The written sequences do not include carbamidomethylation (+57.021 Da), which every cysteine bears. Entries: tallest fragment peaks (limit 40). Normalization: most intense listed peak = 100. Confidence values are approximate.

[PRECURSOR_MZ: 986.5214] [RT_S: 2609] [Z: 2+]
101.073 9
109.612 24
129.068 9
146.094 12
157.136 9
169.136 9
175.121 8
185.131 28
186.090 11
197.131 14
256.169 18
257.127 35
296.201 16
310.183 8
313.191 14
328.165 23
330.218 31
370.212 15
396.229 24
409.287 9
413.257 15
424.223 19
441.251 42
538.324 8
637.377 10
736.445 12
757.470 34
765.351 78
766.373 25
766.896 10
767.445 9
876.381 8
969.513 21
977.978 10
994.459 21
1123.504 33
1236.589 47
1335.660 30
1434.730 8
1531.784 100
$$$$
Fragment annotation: 310.183 -> y2, 765.351 -> y6, 994.459 -> y8, 1123.504 -> y9, 1236.589 -> y10, 1335.660 -> y11, 1434.730 -> y12, 1531.784 -> y13, 185.131 -> b2, 256.169 -> b3, 313.191 -> b4, 441.251 -> b5, 637.377 -> b7, 736.445 -> b8, 876.381 -> y7-17, 424.223 -> b5-17, 157.136 -> a2, 413.257 -> a5, 129.068 -> int(AG), 169.136 -> int(PV-28), 186.090 -> int(GQ), 197.131 -> int(PV), 257.127 -> int(AGQ), 296.201 -> int(PVV), 328.165 -> int(AAGQ), 409.287 -> int(PVVI), 101.073 -> immonium Q
Assignment: LAAGQPVVIETQPENDYK
Estimated confidence: confident
Alternative assignments: none
Molecular formula: C87H138N22O30
Calculated mass: 1970.9949 Da
Intensity explained: 73%
Bonds covered: 11 of 17
Species: Carnobacterium maltaromaticum
Observed mass: 1971.028 Da

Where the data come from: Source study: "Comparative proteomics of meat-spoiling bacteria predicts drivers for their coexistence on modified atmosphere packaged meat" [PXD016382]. Recorded for this sample: material: bacterial cells; medium: meat simulation medium; time: exponential growth phase. For digestion, trypsin was used. Run on Q Exactive HF-X, fragmented with HCD.